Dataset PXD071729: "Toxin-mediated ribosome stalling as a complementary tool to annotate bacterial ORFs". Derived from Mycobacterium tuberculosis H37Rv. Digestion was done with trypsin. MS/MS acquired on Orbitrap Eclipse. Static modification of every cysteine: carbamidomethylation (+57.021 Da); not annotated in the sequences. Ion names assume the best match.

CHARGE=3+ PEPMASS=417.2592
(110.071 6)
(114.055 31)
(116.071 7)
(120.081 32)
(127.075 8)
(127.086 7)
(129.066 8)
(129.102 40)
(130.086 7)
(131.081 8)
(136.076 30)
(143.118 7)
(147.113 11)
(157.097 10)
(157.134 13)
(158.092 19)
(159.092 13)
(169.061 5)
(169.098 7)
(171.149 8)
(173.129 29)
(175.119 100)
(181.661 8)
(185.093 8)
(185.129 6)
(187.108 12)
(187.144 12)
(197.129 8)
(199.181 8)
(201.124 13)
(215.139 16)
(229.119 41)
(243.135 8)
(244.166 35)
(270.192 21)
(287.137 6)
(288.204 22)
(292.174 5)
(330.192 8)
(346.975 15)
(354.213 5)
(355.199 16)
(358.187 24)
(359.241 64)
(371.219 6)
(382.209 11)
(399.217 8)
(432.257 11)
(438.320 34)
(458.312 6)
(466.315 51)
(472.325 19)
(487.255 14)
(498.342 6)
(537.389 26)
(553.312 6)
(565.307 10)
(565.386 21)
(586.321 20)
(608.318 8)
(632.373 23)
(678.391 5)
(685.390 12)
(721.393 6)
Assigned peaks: 175.12 b3-H2O 2+; 466.32 b4; 129.10 y1-H2O; 244.17 y2; 438.32 a4; 537.39 a5; 270.19 b2; 565.39 b5; 586.32 y5; 355.20 y3-NH3; 487.26 y4; 685.39 y6; 147.11 y1; 127.09 b2-NH3 2+; 130.09 y1-NH3; 354.21 y3-H2O
Proposed peptides:
1. RLPVVVVDQPK: very high
Mods: none
Formula: C57H100N16O15
Calculated mass: 1248.7554 Da
Explained intensity: 39%
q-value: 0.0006
Protein match: HTH-type transcriptional regulator Rv3575c (Rv3575c, P96857)
Protein's organism: Mycobacterium tuberculosis
Neutral mass: 1248.756 Da
Order not fixed by the main ion series: R1-L2, P3-V4, D8-Q9